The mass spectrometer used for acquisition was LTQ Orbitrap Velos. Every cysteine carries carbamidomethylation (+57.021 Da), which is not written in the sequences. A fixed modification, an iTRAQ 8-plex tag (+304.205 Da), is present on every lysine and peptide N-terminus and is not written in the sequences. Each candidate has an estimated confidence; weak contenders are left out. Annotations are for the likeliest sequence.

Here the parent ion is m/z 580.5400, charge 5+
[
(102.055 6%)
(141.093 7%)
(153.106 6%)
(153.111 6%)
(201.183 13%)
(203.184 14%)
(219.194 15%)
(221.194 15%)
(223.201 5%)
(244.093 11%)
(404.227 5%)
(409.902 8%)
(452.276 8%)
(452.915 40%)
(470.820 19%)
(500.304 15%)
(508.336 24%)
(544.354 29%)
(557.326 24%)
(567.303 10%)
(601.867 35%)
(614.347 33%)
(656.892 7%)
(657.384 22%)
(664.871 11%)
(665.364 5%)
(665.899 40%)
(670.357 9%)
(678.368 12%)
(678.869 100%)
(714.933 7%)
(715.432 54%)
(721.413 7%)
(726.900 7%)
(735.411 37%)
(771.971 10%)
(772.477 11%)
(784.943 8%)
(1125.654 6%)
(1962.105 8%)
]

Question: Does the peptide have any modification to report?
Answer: Negative.

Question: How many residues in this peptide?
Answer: 14 residues long.

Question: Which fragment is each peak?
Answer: 508.336 (y2 +GK), 470.820 (y3++ +K), 544.354 (y4++ +F), 601.867 (y5++ +D), 665.899 (y6++ +Q), 715.432 (y7++ +V), 771.971 (y8++ +I), 452.276 (b1 +F), 567.303 (b2 +D), 500.304 (b3++ +K), 557.326 (b4++ +N), 614.347 (b5++ +N), 678.869 (b6++ +E), 735.411 (b7++ +I), 784.943 (b8++ +V), 656.892 (y6-H2O++), 657.384 (y6-NH3++), 670.357 (b6-NH3++), 726.900 (b7-NH3++), 244.093 (int NE), 102.055 (imm E), 772.477 (y8++ isotope)

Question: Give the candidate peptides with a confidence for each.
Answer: FDKNNEIVQDFKGK - 99%

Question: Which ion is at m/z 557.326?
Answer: The annotation at m/z 557.326 is b4++, which stands for the first 4 residues (FDKN), charge 2+.

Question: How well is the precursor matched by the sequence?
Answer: Compared with the calculated m/z (580.5410), the error amounts to -1.7 ppm.

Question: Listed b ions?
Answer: b1, b2, b3, b4, b5, b6, b7 and b8.